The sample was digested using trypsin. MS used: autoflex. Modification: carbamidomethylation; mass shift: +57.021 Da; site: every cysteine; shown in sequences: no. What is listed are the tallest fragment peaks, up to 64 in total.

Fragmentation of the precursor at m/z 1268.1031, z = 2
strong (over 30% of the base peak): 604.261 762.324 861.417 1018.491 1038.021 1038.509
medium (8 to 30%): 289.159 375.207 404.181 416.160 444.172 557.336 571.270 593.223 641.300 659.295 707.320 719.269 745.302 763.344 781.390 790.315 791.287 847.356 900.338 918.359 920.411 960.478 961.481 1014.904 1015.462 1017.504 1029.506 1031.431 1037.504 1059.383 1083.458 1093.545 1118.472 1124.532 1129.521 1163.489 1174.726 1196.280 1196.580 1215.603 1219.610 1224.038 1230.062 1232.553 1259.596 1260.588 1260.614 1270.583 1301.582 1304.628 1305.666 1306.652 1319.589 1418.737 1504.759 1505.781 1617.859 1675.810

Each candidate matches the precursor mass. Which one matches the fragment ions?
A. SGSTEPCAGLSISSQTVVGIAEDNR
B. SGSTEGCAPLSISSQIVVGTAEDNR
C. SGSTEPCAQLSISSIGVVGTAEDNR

The answer is SGSTEPCAQLSISSIGVVGTAEDNR, option C. For the b and y ions, the match counts are 6 for A, 7 for B and 16 for C.

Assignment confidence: 99%
Ion assignments:
289.159 y2
404.181 y3
444.172 b5-18
604.261 y5
719.269 b7
745.302 y7-17
762.324 y7
790.315 b8
861.417 y8
900.338 b9-18
918.359 b9
960.478 y9
961.481 y9 isotope
1017.504 y10
1031.431 b10
1037.504 y20^2+
1093.545 y21-17^2+
1118.472 b11
1215.603 y24-18^2+
1259.596 parent-17^2+
1301.582 b13-17
1304.628 y13
1504.759 y15
1617.859 y16